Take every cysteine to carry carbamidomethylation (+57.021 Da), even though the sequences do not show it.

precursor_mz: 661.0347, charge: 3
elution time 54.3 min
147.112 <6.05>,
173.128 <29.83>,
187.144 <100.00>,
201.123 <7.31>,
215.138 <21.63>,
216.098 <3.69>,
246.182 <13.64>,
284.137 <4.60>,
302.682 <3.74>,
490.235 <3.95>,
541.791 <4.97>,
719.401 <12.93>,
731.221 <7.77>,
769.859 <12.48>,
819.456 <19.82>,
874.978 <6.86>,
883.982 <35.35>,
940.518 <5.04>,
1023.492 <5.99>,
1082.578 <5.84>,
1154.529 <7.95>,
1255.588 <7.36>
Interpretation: TLESLK[+114.0429]LSHEQLLEVK
Confidence in the match: 90%
Lower-ranked matches: none found
Mods: a diglycine remnant of ubiquitin on K6
Molecular formula: C87H149N23O29
Explained intensity: 82%
Bonds covered: 7 of 15
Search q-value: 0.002
Organism: Mus musculus
Order not fixed by the main ion series: S4-L5, K6-L7, S8-E14
Identified fragments:
  147.112 y1
  173.128 SL-CO internal
  187.144 a2
  201.123 SL internal
  215.138 b2
  246.182 y2
  541.791 y9 2+
  719.401 y11 2+
  819.456 y13 2+
  874.978 y14-H2O 2+
  883.982 y14 2+
  940.518 y15 2+
  1082.578 y9

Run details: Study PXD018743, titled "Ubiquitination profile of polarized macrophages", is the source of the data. Species: Mus musculus. Sample conditions: material: macrophages; treatment: vehicle (PBS); extract: K-ε-GG ubiquitin remnant peptide enrichment. Digestion enzyme: trypsin. Note that the data were acquired on Q Exactive with HCD fragmentation.